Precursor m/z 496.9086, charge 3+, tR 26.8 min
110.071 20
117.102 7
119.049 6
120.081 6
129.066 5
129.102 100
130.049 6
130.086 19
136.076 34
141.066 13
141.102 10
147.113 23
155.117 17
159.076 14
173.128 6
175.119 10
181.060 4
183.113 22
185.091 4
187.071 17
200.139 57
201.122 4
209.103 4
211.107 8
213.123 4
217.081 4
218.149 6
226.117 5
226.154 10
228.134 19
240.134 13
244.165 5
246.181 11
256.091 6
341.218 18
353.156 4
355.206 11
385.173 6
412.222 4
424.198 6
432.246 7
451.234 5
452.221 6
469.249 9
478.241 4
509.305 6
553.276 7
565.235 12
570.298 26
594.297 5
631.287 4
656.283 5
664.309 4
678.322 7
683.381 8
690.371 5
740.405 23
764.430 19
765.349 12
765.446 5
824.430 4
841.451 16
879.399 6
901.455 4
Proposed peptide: NLGESM(ox)TGITNHAK
P(correct): 99%
Mods: oxidation on M6 | Precursor error: +0.1 ppm | Intensity explained: 50% | Protein match: TLN (MEDL_3174, A0A8S3Q0V7) | Position in protein: 1296-1309 | Protein's organism: Mytilus edulis | Residues the ladder does not order: N1-L2, G3-M6
Interpreted peaks:
m/z 129.102: y1-18
m/z 200.139: a2
m/z 570.298: y5
m/z 740.405: y7
m/z 147.113: y1
m/z 110.071: immonium H
m/z 130.086: y1-17
m/z 228.134: b2
m/z 841.451: y8
m/z 355.206: y3
m/z 469.249: y4
m/z 683.381: y6
m/z 211.107: b2-17
m/z 553.276: y5-17
m/z 452.221: y4-17
m/z 218.149: y2
m/z 201.122: y2-17
m/z 412.222: y8-18(2+)
m/z 824.430: y8-17
m/z 353.156: int. TNH
m/z 631.287: y12(2+)

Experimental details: The sample was sourced from Mytilus edulis. Sample conditions: material: digestive gland mitochondria; extract: phosphoprotein enrichment; treatment: hypoxia-reoxygenation (10 min anoxia, 15 min reoxygenation). Proteolysis: trypsin. Note that the instrument was Q Exactive.